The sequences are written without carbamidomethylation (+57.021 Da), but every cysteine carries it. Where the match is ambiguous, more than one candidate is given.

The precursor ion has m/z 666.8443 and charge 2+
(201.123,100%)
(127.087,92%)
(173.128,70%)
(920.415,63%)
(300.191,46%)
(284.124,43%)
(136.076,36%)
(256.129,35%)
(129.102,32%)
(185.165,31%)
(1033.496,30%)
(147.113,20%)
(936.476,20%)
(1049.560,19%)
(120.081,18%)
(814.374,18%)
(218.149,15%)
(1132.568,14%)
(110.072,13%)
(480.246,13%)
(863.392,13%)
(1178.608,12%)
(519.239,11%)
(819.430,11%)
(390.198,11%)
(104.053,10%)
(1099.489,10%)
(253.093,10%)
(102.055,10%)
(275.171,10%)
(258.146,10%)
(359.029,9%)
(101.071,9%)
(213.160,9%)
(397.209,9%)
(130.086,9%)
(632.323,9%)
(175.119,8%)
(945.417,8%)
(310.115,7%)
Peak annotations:
m/z 201.123: b2+
m/z 173.128: a2+
m/z 920.415: y8+
m/z 300.191: b3+
m/z 129.102: y1-H2O+
m/z 185.165: int IV-CO
m/z 1033.496: y9+
m/z 147.113: y1+
m/z 1132.568: y10+
m/z 863.392: y7+
m/z 519.239: y4+
m/z 390.198: y3+
m/z 102.055: immonium E
m/z 275.171: y2+
m/z 258.146: y2-NH3+
m/z 101.071: immonium Q
m/z 213.160: int IV
m/z 130.086: y1-NH3+
m/z 632.323: y5+
Interpretation: SIVIGCALEDQK
Reliability: 99%
Modified residues: only the fixed ones
Matched intensity: 55%
Backbone bonds with an ion: 9 of 11
Protein match: BAG family molecular chaperone regulator 2 (BAG2, O95816)
Protein positions: 157-168
Protein's organism: Homo sapiens
Precursor neutral mass: 1331.674 Da
Order not fixed by the main ion series: S1-I2, C6-A7

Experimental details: Sample from Homo sapiens. Conditions of this sample: run type: fraction series; strain: Hep3B; material: cells; health: hepatocellular carcinoma; method: Q Exactive, data-dependent LC-MS/MS; fraction: fraction 2. For these spectra the fragmentation method was HCD.